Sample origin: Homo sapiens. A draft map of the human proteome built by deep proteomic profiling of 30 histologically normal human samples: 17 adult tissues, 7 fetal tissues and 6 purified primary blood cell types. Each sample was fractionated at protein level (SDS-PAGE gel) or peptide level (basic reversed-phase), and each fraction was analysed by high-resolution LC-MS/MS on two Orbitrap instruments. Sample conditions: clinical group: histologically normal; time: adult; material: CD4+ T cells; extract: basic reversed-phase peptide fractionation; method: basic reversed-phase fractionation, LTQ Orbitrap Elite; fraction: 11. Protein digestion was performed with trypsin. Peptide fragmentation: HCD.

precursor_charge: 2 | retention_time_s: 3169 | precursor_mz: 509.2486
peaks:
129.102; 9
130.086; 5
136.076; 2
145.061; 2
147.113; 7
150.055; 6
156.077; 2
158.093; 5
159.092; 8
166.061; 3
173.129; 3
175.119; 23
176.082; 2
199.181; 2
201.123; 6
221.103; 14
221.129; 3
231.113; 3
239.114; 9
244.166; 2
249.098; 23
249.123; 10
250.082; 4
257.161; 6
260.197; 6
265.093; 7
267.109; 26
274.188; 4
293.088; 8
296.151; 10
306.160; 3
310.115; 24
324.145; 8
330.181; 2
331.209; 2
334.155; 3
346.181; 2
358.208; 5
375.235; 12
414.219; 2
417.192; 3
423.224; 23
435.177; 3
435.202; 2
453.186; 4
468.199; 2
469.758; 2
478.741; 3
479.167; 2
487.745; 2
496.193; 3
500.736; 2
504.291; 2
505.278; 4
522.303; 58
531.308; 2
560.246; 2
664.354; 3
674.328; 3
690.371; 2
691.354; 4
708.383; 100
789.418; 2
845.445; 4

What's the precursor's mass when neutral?
1016.483 Da, found by subtracting 1.00728 from the m/z and multiplying the difference by 2.

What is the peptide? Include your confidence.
{"[Carbamyl]-EHWFTVR": 0.99}

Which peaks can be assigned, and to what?
* 175.12 = y1
* 274.19 = y2
* 375.24 = y3
* 522.30 = y4
* 708.38 = y5
* 845.45 = y6
* 423.22 = y6++
* 310.12 = b2
* 496.19 = b3
* 158.09 = y1-NH3
* 257.16 = y2-NH3
* 358.21 = y3-NH3
* 504.29 = y4-H2O
* 505.28 = y4-NH3
* 690.37 = y5-H2O
* 691.35 = y5-NH3
* 346.18 = y5-NH3++
* 414.22 = y6-H2O++
* 145.06 = a1
* 468.20 = a3
* 500.74 = precursor-NH3++
* 173.13 = internal TV-CO
* 201.12 = internal TV
* 221.13 = internal FT-CO
* 231.11 = internal FT-H2O
* 249.12 = internal FT
* 296.15 = internal HW-CO
* 306.16 = internal WF-CO
* 324.15 = internal HW
* 334.16 = internal WF
* 417.19 = internal WFT-H2O
* 435.20 = internal WFT
* 159.09 = imm. W

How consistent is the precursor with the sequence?
The expected m/z is 509.2487, making the error -0.2 ppm.

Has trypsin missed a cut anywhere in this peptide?
It has none.

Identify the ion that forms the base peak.
That's y5 at m/z 708.383, in other words the last 5 residues (WFTVR), charge 1+.